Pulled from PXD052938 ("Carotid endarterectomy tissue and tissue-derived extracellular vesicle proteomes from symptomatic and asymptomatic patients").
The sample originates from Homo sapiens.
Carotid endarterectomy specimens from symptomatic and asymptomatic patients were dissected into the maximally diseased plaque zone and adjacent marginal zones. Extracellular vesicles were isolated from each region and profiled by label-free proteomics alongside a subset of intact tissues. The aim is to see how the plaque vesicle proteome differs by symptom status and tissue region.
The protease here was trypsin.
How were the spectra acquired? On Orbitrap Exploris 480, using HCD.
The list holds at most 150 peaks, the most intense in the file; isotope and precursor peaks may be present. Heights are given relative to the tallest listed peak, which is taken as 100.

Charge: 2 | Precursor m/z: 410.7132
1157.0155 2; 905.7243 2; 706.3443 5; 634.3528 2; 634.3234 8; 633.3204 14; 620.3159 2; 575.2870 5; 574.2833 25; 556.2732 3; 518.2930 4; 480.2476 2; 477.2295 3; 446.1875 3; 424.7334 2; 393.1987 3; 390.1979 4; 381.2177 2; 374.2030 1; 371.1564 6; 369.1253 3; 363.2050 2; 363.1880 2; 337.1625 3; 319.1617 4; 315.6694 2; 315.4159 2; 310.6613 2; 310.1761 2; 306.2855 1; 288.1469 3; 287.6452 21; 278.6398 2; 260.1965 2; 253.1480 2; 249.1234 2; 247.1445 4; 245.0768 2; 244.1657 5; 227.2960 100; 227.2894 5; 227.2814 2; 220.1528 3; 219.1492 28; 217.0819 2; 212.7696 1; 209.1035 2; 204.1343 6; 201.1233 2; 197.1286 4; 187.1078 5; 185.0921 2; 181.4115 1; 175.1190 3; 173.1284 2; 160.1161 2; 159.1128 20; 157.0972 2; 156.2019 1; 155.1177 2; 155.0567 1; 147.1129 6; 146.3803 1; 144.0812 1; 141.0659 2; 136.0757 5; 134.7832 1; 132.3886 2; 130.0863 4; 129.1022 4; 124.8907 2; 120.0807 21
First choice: FVPSADGK (99%)
Mass error: -1.0 ppm | Backbone bonds with an ion: 6 of 7 | Protein: Fibrillin-1 (FBN1, P35555) | Protein positions: 1435-1442 | Precursor neutral mass: 819.412 Da | Cleavage: one end was not made by the enzyme
Marked peaks:
120.0807,F immonium
129.1022,y1-H2O
130.0863,y1-NH3
147.1129,y1
187.1078,y2-NH3
204.1343,y2
219.1492,a2
220.1528,a2+i
247.1445,b2
278.6398,y6-H2O²⁺
287.6452,y6²⁺
288.1469,y6²⁺+i
319.1617,y3
371.1564,int. PSAD
390.1979,y4
477.2295,y5
556.2732,y6-H2O
574.2833,y6
575.2870,y6+i